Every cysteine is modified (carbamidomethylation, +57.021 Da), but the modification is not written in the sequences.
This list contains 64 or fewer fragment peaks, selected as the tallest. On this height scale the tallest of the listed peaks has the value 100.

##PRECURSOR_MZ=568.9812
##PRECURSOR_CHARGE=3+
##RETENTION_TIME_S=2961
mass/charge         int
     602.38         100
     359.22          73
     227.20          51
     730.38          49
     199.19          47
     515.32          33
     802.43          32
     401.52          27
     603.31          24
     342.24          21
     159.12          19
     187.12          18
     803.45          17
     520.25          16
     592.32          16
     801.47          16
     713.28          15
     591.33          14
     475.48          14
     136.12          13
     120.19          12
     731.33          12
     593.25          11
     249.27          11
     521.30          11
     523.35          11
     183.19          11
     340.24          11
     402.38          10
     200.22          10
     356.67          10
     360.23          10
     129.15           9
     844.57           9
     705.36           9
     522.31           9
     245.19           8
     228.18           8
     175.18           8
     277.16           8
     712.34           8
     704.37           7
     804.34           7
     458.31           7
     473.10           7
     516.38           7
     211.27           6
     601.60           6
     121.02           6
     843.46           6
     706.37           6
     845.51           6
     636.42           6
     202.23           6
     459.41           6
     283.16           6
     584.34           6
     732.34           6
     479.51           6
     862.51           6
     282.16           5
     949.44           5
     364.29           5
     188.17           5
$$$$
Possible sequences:
#1 LLIYSASNLQSGVPSR - 99%
Formula: C75H125N21O24; Theoretical neutral mass: 1703.9206 Da; Error: +0.7 ppm; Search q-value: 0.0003; Source protein: Probable non-functional immunoglobulinn kappa variable 1-37 (IGKV1-37, A0A075B6S9); Location: 68-83; Taxon: Homo sapiens; Observed mass: 1703.922 Da; Stretches of unproven order: Y4-N8, P14-S15
Assignments: {"136.12": "imm(Y)", "175.18": "y1", "199.19": "a2", "227.20": "b2", "245.19": "y2-NH3", "340.24": "b3", "342.24": "y3-NH3", "359.22": "y3", "360.23": "y3+i", "458.31": "y4", "515.32": "y5", "516.38": "y5+i", "584.34": "y6-H2O", "602.38": "y6", "603.31": "y6+i", "712.34": "y7-H2O", "730.38": "y7", "731.33": "y7+i", "843.46": "y8", "862.51": "b8"}

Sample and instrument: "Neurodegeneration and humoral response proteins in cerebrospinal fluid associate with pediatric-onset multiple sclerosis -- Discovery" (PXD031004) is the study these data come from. Species sampled: Homo sapiens. Proteins were proteolysed with trypsin. For these measurements the instrument was Orbitrap Fusion. The fragment scans are low resolution (about ±0.5 m/z).